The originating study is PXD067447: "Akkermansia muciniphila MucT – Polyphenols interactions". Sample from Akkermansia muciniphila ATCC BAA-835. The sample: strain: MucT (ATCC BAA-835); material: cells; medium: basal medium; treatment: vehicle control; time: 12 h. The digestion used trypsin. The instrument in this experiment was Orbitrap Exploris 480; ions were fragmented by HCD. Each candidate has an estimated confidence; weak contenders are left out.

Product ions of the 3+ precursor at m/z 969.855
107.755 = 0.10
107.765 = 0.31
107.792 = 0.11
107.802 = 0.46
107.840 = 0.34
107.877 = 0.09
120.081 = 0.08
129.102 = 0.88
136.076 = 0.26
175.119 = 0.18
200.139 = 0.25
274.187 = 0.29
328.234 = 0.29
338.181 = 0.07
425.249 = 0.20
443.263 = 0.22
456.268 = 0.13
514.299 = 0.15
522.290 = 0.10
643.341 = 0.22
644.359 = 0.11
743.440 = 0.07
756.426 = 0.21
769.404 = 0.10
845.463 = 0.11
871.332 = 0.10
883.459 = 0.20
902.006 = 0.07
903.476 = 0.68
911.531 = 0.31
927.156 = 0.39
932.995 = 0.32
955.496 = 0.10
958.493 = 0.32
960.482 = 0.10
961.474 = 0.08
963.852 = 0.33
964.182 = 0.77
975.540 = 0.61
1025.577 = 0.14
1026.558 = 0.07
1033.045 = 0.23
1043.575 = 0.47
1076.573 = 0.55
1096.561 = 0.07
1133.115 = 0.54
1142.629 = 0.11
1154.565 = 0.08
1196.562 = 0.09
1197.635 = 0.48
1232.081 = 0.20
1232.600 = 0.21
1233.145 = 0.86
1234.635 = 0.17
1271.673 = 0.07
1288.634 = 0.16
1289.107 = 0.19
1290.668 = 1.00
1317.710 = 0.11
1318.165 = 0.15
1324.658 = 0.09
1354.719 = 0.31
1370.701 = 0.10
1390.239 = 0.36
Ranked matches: {"KAKDAELSDFIYRVEVPTELISEVR": 0.99}
Mods: none | Formula: C130H211N33O42 | Bonds covered: 18 of 24 | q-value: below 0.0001 | Protein's organism: Akkermansia muciniphila | Measured neutral mass: 2906.543 Da | Stretches of unproven order: I11-R13, P17-T18, L20-E23
Peak annotations: 120.08 (F immonium); 136.08 (Y immonium); 175.12 (y1); 200.14 (b2); 274.19 (y2); 328.23 (b3); 425.25 (b4-H2O); 443.26 (b4); 514.30 (b5); 522.29 (y9++); 643.34 (b6); 756.43 (b7); 769.40 (b13++); 845.46 (y7); 883.46 (b15++); 902.01 (y15++); 903.48 (y23+++); 927.16 (y24+++); 933.00 (b16++); 958.49 (b9); 963.85 (p-H2O+++); 964.18 (p-NH3+++); 975.54 (y16++); 1025.58 (y9-H2O); 1026.56 (y9-NH3); 1033.05 (y17++); 1043.58 (y9); 1076.57 (y18++); 1096.56 (b19++); 1133.12 (y19++); 1142.63 (y10); 1197.64 (y20++); 1233.15 (y21++); 1271.67 (y11); 1290.67 (y22++); 1317.71 (b23++); 1354.72 (y23++); 1390.24 (y24++)